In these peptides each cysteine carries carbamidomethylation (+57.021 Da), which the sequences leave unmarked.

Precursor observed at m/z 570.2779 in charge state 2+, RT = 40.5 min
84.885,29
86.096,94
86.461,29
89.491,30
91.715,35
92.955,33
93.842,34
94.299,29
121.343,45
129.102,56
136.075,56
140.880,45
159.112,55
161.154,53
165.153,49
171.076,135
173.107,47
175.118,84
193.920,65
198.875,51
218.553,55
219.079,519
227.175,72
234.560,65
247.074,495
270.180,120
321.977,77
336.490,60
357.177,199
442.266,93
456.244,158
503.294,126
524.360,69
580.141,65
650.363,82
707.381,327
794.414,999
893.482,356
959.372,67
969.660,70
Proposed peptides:
- DMVSGFTAGVR | 99%
Modified residues: none; Formula: C48H78N14O16S; Monoisotopic mass: 1138.5441 Da; Intensity explained: 58%; Backbone bonds with an ion: 6 of 10; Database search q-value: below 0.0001; Order not fixed by the main ion series: D1-M2, T7-V10
Peak assignments:
175.118	y1
503.294	y5
650.363	y6
707.381	y7
794.414	y8
893.482	y9
247.074	b2
219.079	a2

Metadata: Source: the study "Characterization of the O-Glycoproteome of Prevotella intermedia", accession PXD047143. Sample organism: Prevotella intermedia ATCC 25611 = DSM 20706. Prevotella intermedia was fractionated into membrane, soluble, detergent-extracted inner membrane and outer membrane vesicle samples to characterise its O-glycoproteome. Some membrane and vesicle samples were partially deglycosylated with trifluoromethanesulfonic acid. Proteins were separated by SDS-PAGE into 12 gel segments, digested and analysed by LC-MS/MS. Sample conditions: strain: ATCC 25611. enzyme=trypsin. Note that the instrument was Orbitrap Fusion Lumos.